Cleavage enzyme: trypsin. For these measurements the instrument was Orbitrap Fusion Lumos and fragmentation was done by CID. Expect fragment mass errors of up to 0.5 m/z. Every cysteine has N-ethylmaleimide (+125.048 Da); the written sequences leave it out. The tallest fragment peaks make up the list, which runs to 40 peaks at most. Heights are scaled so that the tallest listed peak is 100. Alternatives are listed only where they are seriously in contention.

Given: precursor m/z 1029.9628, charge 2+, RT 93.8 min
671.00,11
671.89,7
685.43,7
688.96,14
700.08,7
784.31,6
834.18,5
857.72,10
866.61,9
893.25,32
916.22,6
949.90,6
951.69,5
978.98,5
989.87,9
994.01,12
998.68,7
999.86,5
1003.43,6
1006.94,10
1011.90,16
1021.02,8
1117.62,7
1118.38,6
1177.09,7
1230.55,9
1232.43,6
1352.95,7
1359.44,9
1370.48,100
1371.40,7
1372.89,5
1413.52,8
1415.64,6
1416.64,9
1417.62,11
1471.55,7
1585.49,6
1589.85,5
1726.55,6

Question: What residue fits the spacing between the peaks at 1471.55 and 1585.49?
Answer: The spacing comes out at 113.94. That corresponds to asparagine (N), residue mass 114.04.

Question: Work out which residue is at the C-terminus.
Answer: The residue is lysine (K).

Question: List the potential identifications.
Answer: {"YYFNTPGSVNTDGYFWK": "99%"}

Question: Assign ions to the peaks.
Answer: 671.00 (b5-H2O); 688.96 (b5); 700.08 (y5); 784.31 (y14-H2O^2); 857.72 (y15-H2O^2); 866.61 (y15^2); 916.22 (y7); 1021.02 (parent-H2O^2); 1359.44 (b12); 1370.48 (y12); 1371.40 (y12 13C); 1416.64 (b13); 1471.55 (y13); 1585.49 (y14); 1726.55 (b15)